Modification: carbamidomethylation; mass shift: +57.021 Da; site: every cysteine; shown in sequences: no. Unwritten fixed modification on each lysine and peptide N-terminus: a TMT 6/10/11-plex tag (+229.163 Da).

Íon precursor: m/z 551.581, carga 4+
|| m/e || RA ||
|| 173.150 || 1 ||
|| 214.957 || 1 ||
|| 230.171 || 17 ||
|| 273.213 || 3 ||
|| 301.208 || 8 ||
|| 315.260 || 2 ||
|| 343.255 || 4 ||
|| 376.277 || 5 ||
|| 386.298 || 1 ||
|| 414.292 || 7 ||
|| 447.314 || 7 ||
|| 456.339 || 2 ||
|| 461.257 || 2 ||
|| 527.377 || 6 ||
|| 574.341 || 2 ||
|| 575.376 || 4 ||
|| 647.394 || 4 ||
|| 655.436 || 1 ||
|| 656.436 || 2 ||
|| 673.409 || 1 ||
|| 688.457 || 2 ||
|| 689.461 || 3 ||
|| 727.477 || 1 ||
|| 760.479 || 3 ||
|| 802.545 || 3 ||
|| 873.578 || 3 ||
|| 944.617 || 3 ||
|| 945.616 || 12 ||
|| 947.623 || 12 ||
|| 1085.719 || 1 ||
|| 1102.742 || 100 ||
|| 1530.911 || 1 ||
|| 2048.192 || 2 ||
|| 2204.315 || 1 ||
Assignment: GSSLVLYSDKKYR (very likely)
Elemental formula: C92[13C]12H170N21[15N]3O27 | Monoisotopic mass: 2202.2981 Da | Share of listed intensity explained: 10% | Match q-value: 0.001 | Observed mass: 2202.295 Da
Marked peaks: cleaved tag at 230.17, b3 at 461.26, b4 at 574.34, b5 at 673.41, y8 at 1530.91

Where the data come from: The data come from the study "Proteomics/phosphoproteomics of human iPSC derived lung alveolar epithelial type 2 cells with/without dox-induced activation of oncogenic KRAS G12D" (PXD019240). Taxon: Homo sapiens. The enzyme used for digestion was trypsin. Data acquired on Q Exactive HF-X. Where isotope peaks gave a fragment's charge, it was converted to its singly charged m/z.